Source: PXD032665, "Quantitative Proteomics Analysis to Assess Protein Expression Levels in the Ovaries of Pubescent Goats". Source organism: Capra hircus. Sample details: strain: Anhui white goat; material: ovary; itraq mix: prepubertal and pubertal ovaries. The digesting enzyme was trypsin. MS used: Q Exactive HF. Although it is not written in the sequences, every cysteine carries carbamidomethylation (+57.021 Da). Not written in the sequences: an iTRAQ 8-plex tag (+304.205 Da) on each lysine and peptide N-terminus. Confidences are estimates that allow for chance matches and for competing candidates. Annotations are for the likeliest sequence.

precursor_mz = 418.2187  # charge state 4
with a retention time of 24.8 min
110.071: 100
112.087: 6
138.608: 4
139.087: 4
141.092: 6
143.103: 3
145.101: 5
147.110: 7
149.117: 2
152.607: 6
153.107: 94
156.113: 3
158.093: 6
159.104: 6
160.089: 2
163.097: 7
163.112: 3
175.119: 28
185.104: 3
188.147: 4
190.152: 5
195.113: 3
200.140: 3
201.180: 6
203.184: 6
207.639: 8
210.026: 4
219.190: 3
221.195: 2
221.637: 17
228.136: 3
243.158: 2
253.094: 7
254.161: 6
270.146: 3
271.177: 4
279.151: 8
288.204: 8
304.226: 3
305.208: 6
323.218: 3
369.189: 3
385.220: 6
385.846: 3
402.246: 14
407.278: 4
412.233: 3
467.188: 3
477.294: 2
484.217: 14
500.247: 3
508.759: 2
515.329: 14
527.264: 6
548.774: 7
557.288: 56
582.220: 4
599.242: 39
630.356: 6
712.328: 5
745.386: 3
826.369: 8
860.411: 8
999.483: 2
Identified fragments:
175.119  y1
288.204  y2
402.246  y3
515.329  y4
630.356  y5
745.386  y6
860.411  y7
508.759  y8^2
221.637  b1^2
557.288  b2
279.151  b2^2
385.846  b7^3
158.093  y1-17
271.177  y2-17
385.220  y3-17
999.483  y8-17
500.247  y8-17^2
548.774  y9-17^2
270.146  b2-18^2
200.140  internal LN-28
228.136  internal LN
254.161  internal PR
369.189  internal DPR
484.217  internal DPRD
599.242  internal PRDDD
712.328  internal PRDDDL
110.071  immonium H
112.087  immonium R-17
Candidates:
* HDPRDDDLNLR, probability 99%
Modified residues: only the fixed ones
Chemical formula: C62[13C]7H112N23[15N]O24
Mass error: -1.8 ppm
Matched intensity: 60%
Backbone bonds with an ion: 10 of 10
Source protein: Collagen type VI alpha 2 chain (COL6A2, A0A8C2P5N3)
Protein positions: 808-818
Organism: Capra hircus
Order not shown by the fragments: none